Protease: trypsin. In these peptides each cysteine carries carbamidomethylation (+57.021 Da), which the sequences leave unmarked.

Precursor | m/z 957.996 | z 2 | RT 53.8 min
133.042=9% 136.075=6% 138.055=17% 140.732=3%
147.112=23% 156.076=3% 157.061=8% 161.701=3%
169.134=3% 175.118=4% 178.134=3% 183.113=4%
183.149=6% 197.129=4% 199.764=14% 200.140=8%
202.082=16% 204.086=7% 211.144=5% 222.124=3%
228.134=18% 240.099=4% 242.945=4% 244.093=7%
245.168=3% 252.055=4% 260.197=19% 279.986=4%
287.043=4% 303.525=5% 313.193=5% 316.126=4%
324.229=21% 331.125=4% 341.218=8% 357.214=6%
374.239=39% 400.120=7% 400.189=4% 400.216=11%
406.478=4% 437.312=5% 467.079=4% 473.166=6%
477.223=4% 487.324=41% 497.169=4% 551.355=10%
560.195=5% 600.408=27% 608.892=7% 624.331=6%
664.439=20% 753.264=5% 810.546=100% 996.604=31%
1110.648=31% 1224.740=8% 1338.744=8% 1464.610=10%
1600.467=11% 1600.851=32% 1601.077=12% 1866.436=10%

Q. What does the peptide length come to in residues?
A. 18 residues in total.

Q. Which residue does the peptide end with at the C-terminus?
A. The residue is lysine (K).

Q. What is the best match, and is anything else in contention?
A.
#1 SSSNNSDLNGEPIIINIK (secure, 99%)

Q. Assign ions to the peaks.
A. 147.112 = y1+, 260.197 = y2+, 374.239 = y3+, 487.324 = y4+, 600.408 = y5+, 810.546 = y7+, 996.604 = y9+, 1110.648 = y10+, 357.214 = y3-NH3+, 157.061 = b2-H2O+, 244.093 = b3-H2O+, 473.166 = b5-NH3+, 560.195 = b6-NH3+, 183.149 = int(PI-CO), 200.140 = int(LN-CO), 202.082 = int(SN), 211.144 = int(PI), 228.134 = int(LN), 316.126 = int(SNN), 324.229 = int(PII), 341.218 = int(IIN), 437.312 = int(PIII), 551.355 = int(PIIIN), 664.439 = int(PIIINI)

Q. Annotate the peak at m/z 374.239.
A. The peak at m/z 374.239 belongs to y3+, i.e. the last 3 residues (NIK), charge 1+.

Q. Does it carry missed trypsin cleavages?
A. Zero.

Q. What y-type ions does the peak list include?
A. y1, y2, y3, y4, y5, y7, y9 and y10.

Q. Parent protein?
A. Centromere protein F (A0A3Q0KEB6), residues 598 to 615 (other genes whose proteins hold it: 1).